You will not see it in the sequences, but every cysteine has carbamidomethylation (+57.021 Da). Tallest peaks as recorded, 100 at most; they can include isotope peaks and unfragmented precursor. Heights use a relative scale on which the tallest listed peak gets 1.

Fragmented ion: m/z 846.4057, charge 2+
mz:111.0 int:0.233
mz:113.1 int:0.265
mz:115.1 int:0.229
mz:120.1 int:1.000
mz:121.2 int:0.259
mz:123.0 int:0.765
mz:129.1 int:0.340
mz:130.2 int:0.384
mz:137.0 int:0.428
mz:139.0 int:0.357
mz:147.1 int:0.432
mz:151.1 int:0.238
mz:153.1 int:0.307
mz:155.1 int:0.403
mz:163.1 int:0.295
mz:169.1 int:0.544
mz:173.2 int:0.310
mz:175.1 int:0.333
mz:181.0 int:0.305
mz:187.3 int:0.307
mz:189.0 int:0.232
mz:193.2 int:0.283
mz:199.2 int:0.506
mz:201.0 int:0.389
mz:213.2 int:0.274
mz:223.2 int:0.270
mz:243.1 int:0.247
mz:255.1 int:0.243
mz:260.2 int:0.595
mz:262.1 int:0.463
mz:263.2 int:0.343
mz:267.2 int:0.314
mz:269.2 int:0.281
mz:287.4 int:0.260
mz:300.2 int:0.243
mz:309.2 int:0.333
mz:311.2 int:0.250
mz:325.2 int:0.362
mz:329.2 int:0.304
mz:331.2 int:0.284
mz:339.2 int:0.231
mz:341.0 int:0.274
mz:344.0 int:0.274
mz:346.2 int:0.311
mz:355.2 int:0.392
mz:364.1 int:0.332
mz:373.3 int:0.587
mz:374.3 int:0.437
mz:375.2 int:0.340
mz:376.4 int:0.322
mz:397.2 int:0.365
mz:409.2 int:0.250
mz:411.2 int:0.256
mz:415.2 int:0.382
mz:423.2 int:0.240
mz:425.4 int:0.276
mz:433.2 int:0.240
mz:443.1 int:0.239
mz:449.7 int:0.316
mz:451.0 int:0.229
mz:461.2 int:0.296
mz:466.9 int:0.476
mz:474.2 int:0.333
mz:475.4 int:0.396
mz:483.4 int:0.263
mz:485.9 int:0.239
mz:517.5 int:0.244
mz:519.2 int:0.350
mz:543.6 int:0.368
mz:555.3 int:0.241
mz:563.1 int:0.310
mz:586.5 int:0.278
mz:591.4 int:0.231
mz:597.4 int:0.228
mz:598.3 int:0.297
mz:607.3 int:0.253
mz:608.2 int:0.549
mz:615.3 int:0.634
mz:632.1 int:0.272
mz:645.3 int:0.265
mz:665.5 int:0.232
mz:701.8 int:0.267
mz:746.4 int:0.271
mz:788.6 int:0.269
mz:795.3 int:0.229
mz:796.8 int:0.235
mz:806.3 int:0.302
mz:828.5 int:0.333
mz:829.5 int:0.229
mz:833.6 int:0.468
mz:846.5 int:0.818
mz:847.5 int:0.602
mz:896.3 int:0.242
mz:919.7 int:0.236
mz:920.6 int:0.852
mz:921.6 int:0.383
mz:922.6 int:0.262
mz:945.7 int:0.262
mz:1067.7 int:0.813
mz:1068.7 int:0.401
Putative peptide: ESFNM(ox)FSSMLELLK (firm, 99%)
Mods: oxidation on M5 | Bond coverage: 9 of 13 | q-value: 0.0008 | Source protein: Protein translocase subunit SecA (secA, P57297) | Location: 806-819 | Precursor neutral mass: 1690.797 Da
Peak identities:
120.1: immonium F
129.1: y1-H2O+
147.1: y1+
189.0: a2+
199.2: b2-H2O+
243.1: y2-NH3+
260.2: y2+
346.2: b3-H2O+
355.2: y3-H2O+
364.1: b3+
373.3: y3+
461.2: b4-NH3+
597.4: a5+ or y5-H2O+
607.3: b5-H2O+
608.2: y10++ or b5-NH3+
615.3: y5+
746.4: y6+
833.6: y7+
920.6: y8+
921.6: y8+ iso1
1067.7: y9+
1068.7: y9+ iso1

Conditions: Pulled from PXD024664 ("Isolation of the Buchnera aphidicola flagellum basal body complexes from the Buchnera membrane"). The sample originates from Buchnera aphidicola str. APS (Acyrthosiphon pisum). Sample conditions: strain: APS (symbiont of Acyrthosiphon pisum); material: Buchnera cells isolated from pea aphids; host: Acyrthosiphon pisum line LSR1, 4th instar. Cleaved with trypsin. Measured on Orbitrap Fusion. MS2 resolution: low (0.5 m/z tolerance).